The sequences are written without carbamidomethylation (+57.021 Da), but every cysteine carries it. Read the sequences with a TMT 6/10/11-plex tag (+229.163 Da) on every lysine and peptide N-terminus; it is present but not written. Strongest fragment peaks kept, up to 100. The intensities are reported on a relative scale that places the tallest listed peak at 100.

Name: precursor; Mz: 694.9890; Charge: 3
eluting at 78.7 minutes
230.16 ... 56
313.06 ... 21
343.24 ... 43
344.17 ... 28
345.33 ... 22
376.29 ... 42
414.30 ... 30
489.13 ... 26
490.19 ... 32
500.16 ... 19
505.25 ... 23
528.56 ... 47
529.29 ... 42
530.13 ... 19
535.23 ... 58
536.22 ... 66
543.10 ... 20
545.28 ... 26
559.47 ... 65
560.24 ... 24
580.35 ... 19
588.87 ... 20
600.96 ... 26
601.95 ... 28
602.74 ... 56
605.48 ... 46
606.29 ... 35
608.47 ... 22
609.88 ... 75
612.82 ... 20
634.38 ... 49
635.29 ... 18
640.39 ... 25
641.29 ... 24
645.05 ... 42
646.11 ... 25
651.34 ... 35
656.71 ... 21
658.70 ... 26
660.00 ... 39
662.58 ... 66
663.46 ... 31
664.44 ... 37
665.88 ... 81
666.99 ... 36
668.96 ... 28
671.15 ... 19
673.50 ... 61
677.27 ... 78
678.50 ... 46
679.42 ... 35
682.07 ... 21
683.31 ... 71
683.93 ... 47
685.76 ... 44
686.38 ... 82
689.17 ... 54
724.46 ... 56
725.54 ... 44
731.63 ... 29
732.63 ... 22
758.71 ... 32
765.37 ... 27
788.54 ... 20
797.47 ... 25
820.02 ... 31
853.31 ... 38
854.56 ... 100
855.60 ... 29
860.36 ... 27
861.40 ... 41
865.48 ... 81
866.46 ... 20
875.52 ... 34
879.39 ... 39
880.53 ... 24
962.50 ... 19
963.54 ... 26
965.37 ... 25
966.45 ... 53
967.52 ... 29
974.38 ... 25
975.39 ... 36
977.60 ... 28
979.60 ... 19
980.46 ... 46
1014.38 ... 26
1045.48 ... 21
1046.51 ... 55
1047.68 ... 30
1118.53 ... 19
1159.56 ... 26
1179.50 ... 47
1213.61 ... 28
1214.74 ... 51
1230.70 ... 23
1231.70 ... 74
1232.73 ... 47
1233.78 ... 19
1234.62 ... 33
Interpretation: MEPYDDHSNMEEK
Posterior probability: 0.99
Calculated monoisotopic mass: 2081.9440 Da
Protein: HAUS augmin-like complex subunit 6 (HAUS6, Q7Z4H7)
Neutral mass: 2081.945 Da
Residues whose order the peaks leave open: M1-E2, P3-D5
Ions assigned: y1+ = 376.29, b2+ = 490.19, y2+ = 505.25, b7++ or a3+ = 559.47, b8++ = 602.74, y8++ = 609.88, y3+ = 634.38, y3+ iso1 = 635.29, b9++ = 660.00, precursor-H2O+++ = 689.17, y4+ = 765.37, y11++ = 797.47, b12++ = 854.56, b5+ = 865.48, b5+ iso1 = 866.46, y5+ = 879.39, y5+ iso1 = 880.53, y6+ = 966.45, y6+ iso1 = 967.52, b6+ = 980.46

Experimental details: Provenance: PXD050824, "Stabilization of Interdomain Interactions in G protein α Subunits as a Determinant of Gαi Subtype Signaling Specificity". The sample was obtained from Homo sapiens. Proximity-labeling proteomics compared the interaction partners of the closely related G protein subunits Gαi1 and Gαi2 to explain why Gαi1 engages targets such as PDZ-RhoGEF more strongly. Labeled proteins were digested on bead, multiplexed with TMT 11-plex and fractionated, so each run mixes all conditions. Digestion enzyme: trypsin. For these measurements the instrument was Orbitrap Fusion and fragmentation was done by CID. The fragment scans are low resolution (about ±0.5 m/z).